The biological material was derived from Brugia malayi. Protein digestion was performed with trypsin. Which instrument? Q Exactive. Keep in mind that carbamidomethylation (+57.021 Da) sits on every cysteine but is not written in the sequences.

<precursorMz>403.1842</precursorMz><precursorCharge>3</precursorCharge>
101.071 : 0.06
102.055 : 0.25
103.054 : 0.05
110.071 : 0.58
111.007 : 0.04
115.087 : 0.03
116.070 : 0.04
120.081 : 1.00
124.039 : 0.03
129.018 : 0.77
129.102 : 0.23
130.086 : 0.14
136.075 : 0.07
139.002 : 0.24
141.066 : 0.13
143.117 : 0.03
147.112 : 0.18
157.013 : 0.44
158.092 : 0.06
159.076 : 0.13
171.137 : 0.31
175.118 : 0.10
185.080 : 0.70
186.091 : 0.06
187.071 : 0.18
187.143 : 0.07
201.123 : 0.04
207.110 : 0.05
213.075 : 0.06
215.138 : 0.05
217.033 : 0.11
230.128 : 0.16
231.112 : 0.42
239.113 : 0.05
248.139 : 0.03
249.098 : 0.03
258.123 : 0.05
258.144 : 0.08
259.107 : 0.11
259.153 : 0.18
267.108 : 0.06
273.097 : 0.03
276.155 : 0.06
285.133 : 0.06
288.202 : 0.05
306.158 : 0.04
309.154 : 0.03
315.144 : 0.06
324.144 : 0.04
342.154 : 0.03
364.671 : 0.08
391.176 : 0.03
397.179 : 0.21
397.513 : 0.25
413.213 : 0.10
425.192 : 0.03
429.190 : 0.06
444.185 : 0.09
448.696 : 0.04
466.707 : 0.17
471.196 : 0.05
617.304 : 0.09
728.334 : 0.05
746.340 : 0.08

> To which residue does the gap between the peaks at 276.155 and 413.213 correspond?
The match is histidine (H): gap 137.058, residue mass 137.059.

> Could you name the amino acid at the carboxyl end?
Residue: lysine (K).

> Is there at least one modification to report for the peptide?
None to report.

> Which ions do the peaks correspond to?
147.112 is y1 | 276.155 is y2 | 413.213 is y3 | 207.110 is y3++ | 617.304 is y5 | 309.154 is y5++ | 746.340 is y6 | 129.102 is y1-H2O | 130.086 is y1-NH3 | 258.144 is y2-H2O | 728.334 is y6-H2O | 364.671 is y6-H2O++ | 429.190 is y7-H2O++ | 258.123 is b2-H2O | 259.107 is b2-NH3 | 315.144 is b3-H2O | 444.185 is b4-H2O | 101.071 is a1 | 248.139 is a2 | 397.179 is precursor-H2O+++ | 397.513 is precursor-NH3+++ | 342.154 is GFH internal | 471.196 is EGFH internal | 102.055 is E immonium | 110.071 is H immonium | 120.081 is F immonium

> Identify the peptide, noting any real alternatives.
QFGEEGFHEK
How sure: 0.99
Also possible: none found

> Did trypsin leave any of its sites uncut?
No missed cleavages.

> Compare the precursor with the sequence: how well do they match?
By calculation the m/z is 403.1841, which means an error of +0.2 ppm.

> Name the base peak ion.
It is F immonium at m/z 120.081: the immonium ion of phenylalanine.